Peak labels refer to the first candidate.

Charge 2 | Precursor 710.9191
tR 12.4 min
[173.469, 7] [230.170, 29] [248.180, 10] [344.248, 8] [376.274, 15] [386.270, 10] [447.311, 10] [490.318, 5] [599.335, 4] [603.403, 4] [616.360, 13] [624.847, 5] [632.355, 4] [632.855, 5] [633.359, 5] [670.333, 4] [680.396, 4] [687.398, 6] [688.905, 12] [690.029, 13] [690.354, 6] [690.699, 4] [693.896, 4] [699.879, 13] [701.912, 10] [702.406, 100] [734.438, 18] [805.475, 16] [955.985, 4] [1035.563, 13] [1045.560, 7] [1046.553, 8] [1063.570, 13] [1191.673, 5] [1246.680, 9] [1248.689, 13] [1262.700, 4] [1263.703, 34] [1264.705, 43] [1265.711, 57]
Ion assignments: y1+ +K(+229.16) 376.274, y2+ +N 490.318, y4+ +PF 734.438, y5+ +A 805.475, y7+ +TE 1035.563, b1+ +(+229.16)-R 386.270, b3+ +TE 616.360, b4+ +A 687.398, b7+ +PFN 1045.560, b3-NH3+ 599.335, prec-H2O++ 701.912, prec-NH3++ 702.406, whole tag 230.170
Likeliest peptide: (+229.16)-RTEAPFNK(+229.16)
Confidence: very strong
PTMs: a TMT 6/10/11-plex tag on the N-terminus and a TMT 6/10/11-plex tag on K8
Calculated monoisotopic mass: 1419.8240 Da
Share of listed intensity explained: 45%
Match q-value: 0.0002
Protein match: Ribosomal protein L18-like protein (CTHT_0045230, G0S9B5)
Protein's organism: Chaetomium thermophilum
Precursor neutral mass: 1419.824 Da

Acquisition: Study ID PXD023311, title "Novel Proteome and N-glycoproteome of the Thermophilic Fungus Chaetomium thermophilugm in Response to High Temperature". Species sampled: Thermochaetoides thermophila. Sample details: strain: CGMCC 3.17990; material: mycelium; medium: CCM medium; time: 3 days growth; temperature: 30, 50 and 55 °C mixed in one TMT set; fraction: 14. The proteins had been digested by trypsin. Fragmentation was carried out by HCD, with Q Exactive Plus as the instrument.